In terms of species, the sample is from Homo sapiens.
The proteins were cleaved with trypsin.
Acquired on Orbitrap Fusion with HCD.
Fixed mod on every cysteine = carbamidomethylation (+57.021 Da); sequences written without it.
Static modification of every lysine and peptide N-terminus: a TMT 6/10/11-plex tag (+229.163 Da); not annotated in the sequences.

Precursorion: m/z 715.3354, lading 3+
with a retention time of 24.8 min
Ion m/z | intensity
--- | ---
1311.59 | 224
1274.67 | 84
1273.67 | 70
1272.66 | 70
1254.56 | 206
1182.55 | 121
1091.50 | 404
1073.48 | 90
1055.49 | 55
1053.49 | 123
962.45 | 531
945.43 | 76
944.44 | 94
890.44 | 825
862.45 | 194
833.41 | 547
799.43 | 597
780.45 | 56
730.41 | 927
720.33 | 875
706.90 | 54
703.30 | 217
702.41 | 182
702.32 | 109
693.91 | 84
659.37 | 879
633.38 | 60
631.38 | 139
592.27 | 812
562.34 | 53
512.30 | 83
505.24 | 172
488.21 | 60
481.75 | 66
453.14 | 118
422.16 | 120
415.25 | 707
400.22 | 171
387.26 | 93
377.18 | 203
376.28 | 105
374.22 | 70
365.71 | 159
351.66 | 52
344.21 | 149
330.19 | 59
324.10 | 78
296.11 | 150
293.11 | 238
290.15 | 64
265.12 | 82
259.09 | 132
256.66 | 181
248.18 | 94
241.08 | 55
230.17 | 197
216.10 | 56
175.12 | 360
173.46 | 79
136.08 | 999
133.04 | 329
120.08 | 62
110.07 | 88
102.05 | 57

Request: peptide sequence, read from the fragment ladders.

From precursor m/z 715.3354 and charge 3+, the neutral mass comes to 2142.984 Da.

With water plus a proton (19.018) as the starting point, the y ladder from the C-terminus reads:
y1 175.12: +156.10 = R
y2 290.15: +115.03 = D
y3 377.18: +87.03 = S
y4 505.24: +128.06 = Q
y5 592.27: +87.03 = S
y6 720.33: +128.06 = Q
y7 833.41: +113.08 = L/I
y8 962.45: +129.04 = E
y9 1091.50: +129.05 = E
y10 1254.56: +163.06 = Y
The last y ion falls 889.43 short of MH+, which corresponds to a stretch that the mass alone does not identify

b ladder (N-terminus first), start = proton (1.007):
b1 344.21: +343.20 = N with the terminal +229.16
b2 415.25: +71.04 = A
b3 512.30: +97.05 = P
b4 659.37: +147.07 = F
b5 730.41: +71.04 = A
b6 890.44: +160.03 = C(+57.02)
b7 1053.49: +163.05 = Y
b8 1182.55: +129.06 = E
b9 1311.59: +129.04 = E

Peptide match NAPFACYEEIQSQSDR; calc. mass 2142.984 Da. Telling L from I takes more than these masses.

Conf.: confident, 99%
Peak annotations:
  102.05 imm(E)
  120.08 imm(F)
  133.04 imm(C(cam))
  136.08 imm(Y)
  175.12 y1
  216.10 int QS
  230.17 whole tag
  241.08 int EE-H2O
  259.09 int EE
  265.12 int YE-CO
  290.15 y2
  293.11 int YE
  296.11 int CY-CO
  324.10 int CY
  344.21 b1
  351.66 y6-H2O^2
  377.18 y3
  387.26 a2
  415.25 b2
  422.16 int YEE
  453.14 int CYE
  488.21 y4-NH3
  505.24 y4
  512.30 b3
  592.27 y5
  631.38 a4
  659.37 b4
  702.32 y6-H2O
  702.41 a5
  703.30 y6-NH3
  720.33 y6
  730.41 b5
  833.41 y7
  862.45 a6
  890.44 b6
  944.44 y8-H2O
  945.43 y8-NH3
  962.45 y8
  1053.49 b7
  1073.48 y9-H2O
  1091.50 y9
  1182.55 b8
  1254.56 y10
  1311.59 b9